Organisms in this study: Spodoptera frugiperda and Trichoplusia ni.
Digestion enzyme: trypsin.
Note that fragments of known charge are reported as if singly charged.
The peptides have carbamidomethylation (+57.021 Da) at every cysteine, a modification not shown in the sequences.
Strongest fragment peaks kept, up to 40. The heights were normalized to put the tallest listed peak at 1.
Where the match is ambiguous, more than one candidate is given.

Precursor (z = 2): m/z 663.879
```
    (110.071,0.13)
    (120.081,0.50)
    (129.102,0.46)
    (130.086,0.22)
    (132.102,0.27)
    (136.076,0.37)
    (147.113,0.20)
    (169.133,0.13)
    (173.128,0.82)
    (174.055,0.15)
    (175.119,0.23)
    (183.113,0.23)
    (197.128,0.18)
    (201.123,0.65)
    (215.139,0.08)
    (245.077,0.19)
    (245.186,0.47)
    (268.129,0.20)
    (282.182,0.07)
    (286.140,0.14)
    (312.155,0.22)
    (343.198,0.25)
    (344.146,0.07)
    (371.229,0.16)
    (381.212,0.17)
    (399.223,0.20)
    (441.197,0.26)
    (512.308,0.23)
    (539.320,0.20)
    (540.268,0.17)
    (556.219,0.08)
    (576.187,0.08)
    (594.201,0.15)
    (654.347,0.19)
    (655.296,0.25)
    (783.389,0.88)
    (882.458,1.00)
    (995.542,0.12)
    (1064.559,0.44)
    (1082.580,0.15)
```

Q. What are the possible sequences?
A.
- KVDPVDEVLSLL (very strong, 99%)

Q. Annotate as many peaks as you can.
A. 132.102 y1, 245.186 y2, 312.155 internal VDP, 343.198 b3, 344.146 internal VDE, 441.197 internal PVDE, 539.320 b5, 540.268 internal PVDEV, 654.347 b6, 783.389 b7, 882.458 b8, 995.542 b9, 1064.559 b10-H2O, 1082.580 b10

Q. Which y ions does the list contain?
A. y1 and y2.

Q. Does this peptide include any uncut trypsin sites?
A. Missed after K1; count 1.